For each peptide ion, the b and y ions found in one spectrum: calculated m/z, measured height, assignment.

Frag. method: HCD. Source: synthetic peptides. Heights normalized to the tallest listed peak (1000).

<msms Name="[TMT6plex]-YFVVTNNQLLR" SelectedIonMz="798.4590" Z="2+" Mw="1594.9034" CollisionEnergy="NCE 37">
<moz>175.119 288.203 393.234 401.287 529.346 540.302 639.370 643.389 738.439 757.432 839.486 858.479 953.529 957.548 1056.616 1067.572 1195.631 1203.684 1308.715</moz>
<rel>810 110 1000 120 110 790 960 90 860 190 260 390 240 560 510 160 210 830 70</rel>
<label>"y(1)" "y(2)" "b(1)" "y(3)" "y(4)" "b(2)" "b(3)" "y(5)" "b(4)" "y(6)" "b(5)" "y(7)" "b(6)" "y(8)" "y(9)" "b(7)" "b(8)" "y(10)" "b(9)"</label>
</msms>

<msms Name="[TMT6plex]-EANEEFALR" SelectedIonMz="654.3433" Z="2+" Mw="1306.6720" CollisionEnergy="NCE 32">
<moz>175.119 288.203 359.213 430.250 506.309 544.293 635.351 673.335 764.394 802.378 878.437 949.474 1020.484 1133.568</moz>
<rel>640 50 230 140 370 160 230 430 70 1000 110 800 600 250</rel>
<label>"y(1)" "y(2)" "b(1)" "b(2)" "y(4)" "b(3)" "y(5)" "b(4)" "y(6)" "b(5)" "y(7)" "y(8)" "b(7)" "b(8)"</label>
</msms>

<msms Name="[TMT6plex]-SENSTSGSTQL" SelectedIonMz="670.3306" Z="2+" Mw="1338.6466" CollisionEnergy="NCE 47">
<moz>132.102 260.160 317.202 446.245 560.288 647.320 748.367 835.399 892.421 979.453</moz>
<rel>170 50 310 770 1000 600 410 240 250 80</rel>
<label>"y(1)" "y(2)" "b(1)" "b(2)" "b(3)" "b(4)" "b(5)" "b(6)" "b(7)" "b(8)"</label>
</msms>

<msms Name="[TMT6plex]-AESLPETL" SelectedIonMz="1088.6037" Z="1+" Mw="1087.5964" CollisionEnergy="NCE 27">
<moz>301.207 430.250 459.245 517.282 572.329 630.366 727.419 856.461 957.509</moz>
<rel>40 130 60 240 20 1000 30 130 120</rel>
<label>"b(1)" "b(2)" "y(4)" "b(3)" "y(5)" "b(4)" "b(5)" "b(6)" "b(7)"</label>
</msms>

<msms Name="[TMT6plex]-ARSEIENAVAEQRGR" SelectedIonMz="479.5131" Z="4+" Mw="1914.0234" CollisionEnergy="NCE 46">
<moz>175.119 229.158 232.140 258.654 272.674 301.207 337.195 358.694 393.737 408.228 443.746 458.258 500.768 515.280 550.799 565.289 600.333 621.831 645.343 673.383 716.380 729.868 915.510 1029.553</moz>
<rel>540 130 260 420 50 70 310 150 130 50 180 630 200 1000 380 130 110 30 30 30 110 40 60 60</rel>
<label>"y(1)" "b(2)^2+" "y(2)" "y(4)^2+" "b(3)^2+" "b(1)" "b(4)^2+" "y(6)^2+" "b(5)^2+" "y(7)^2+" "y(8)^2+" "b(6)^2+" "y(9)^2+" "b(7)^2+" "b(8)^2+" "y(10)^2+" "b(9)^2+" "y(11)^2+" "y(5)" "b(4)" "y(6)" "y(13)^2+" "b(6)" "b(7)"</label>
</msms>

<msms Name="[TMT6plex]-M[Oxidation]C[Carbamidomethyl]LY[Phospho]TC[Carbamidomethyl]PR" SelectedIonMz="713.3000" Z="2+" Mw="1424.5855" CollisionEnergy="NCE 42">
<moz>175.119 272.172 377.206 432.202 533.250 537.236 650.320 776.280 889.364 893.350 1049.394</moz>
<rel>610 1000 90 270 150 80 140 140 220 40 150</rel>
<label>"y(1)" "y(2)" "b(1)" "y(3)" "y(4)" "b(2)" "b(3)" "y(5)" "y(6)" "b(4)" "y(7)"</label>
</msms>

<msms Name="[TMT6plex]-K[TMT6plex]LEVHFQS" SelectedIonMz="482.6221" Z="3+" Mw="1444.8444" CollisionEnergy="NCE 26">
<moz>106.050 234.108 381.177 415.281 464.815 533.345 606.879 928.623</moz>
<rel>10 110 50 150 300 1000 300 20</rel>
<label>"y(1)" "y(2)" "y(3)" "b(3)^2+" "b(4)^2+" "b(5)^2+" "b(6)^2+" "b(4)"</label>
</msms>

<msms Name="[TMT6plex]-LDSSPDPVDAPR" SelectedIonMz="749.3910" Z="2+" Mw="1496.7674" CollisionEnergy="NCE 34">
<moz>175.119 272.172 343.209 343.254 458.281 545.313 632.345 654.357 844.425 866.437 953.469 1040.501 1155.573 1226.610</moz>
<rel>80 70 600 90 220 70 140 1000 630 20 10 60 110 10</rel>
<label>"y(1)" "y(2)" "y(3)" "b(1)" "b(2)" "b(3)" "b(4)" "y(6)" "b(6)" "y(8)" "y(9)" "y(10)" "b(9)" "b(10)"</label>
</msms>

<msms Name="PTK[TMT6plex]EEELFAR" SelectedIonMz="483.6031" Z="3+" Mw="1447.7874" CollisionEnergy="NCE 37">
<moz>175.119 199.108 246.156 278.686 343.208 393.224 407.729 506.309 625.851 635.351 676.375 764.394 893.436</moz>
<rel>1000 70 120 100 150 240 60 380 520 470 900 350 210</rel>
<label>"y(1)" "b(2)" "y(2)" "b(3)^2+" "b(4)^2+" "y(3)" "b(5)^2+" "y(4)" "y(8)^2+" "y(5)" "y(9)^2+" "y(6)" "y(7)"</label>
</msms>

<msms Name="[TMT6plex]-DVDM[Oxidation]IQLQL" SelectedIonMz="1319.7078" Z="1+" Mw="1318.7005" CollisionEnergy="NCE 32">
<moz>260.160 345.197 373.245 444.266 501.303 559.292 706.328 819.412 947.471 1060.555 1188.613</moz>
<rel>20 240 10 210 10 1000 400 280 390 180 110</rel>
<label>"y(2)" "b(1)" "y(3)" "b(2)" "y(4)" "b(3)" "b(4)" "b(5)" "b(6)" "b(7)" "b(8)"</label>
</msms>

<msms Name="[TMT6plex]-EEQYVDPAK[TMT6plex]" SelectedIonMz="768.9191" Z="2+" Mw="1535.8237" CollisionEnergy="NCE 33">
<moz>359.213 376.276 447.313 488.255 544.366 616.314 659.393 758.461 779.377 878.446 921.524 993.473 1049.583 1161.562 1178.625</moz>
<rel>110 180 30 120 1000 130 80 40 110 60 30 370 10 10 10</rel>
<label>"b(1)" "y(1)" "y(2)" "b(2)" "y(3)" "b(3)" "y(4)" "y(5)" "b(4)" "b(5)" "y(6)" "b(6)" "y(7)" "b(8)" "y(8)"</label>
</msms>

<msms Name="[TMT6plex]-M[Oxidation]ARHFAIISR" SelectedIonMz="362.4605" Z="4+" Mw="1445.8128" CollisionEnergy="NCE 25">
<moz>175.119 188.121 244.663 247.806 262.151 296.829 302.676 320.508 358.202 371.205 375.235 444.739 480.258 488.319 536.800 559.356 604.344 706.425</moz>
<rel>170 40 20 70 500 120 70 120 50 980 990 540 1000 520 210 90 70 10</rel>
<label>"y(1)" "y(3)^2+" "y(4)^2+" "b(4)^3+" "y(2)" "b(5)^3+" "b(3)^2+" "b(6)^3+" "b(7)^3+" "b(4)^2+" "y(3)" "b(5)^2+" "b(6)^2+" "y(4)" "b(7)^2+" "y(5)" "b(3)" "y(6)"</label>
</msms>